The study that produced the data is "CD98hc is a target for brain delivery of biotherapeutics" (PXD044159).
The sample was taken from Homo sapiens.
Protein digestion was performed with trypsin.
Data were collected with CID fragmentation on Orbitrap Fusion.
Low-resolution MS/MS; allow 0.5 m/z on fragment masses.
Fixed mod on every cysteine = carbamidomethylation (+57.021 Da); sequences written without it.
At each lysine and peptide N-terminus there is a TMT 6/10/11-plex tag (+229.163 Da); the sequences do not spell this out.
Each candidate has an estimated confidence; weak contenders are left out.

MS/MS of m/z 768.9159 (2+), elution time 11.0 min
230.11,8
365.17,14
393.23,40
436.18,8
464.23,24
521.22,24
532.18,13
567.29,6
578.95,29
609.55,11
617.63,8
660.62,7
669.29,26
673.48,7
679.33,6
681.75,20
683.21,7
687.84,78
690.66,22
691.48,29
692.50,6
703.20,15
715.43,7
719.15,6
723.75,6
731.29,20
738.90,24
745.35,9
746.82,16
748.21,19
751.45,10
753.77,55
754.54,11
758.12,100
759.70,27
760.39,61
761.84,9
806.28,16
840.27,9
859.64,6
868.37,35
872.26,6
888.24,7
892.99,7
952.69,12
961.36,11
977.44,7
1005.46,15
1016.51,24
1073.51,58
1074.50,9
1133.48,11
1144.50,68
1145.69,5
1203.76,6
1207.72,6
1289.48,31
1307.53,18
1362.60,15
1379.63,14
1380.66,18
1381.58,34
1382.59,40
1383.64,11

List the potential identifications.
* YAGPLHHQTQR - 99%

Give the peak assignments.
a1+ (365.17); b1+ (393.23); a2+ (436.18); b2+ (464.23); b3+ (521.22); y4+ (532.18); b8++ (567.29); y5+ (669.29); b5+ (731.29); precursor-H2O++ (759.70); y6+ (806.28); b6+ (868.37); a7+ (977.44); b7+ (1005.46); y8+ (1016.51); y9+ (1073.51); y9+ isotope (1074.50); b8+ (1133.48); y10+ (1144.50); y10+ isotope (1145.69); b10+ (1362.60)

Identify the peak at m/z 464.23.
Assignment for m/z 464.23: b2+, i.e. the first 2 residues (YA), charge 1+.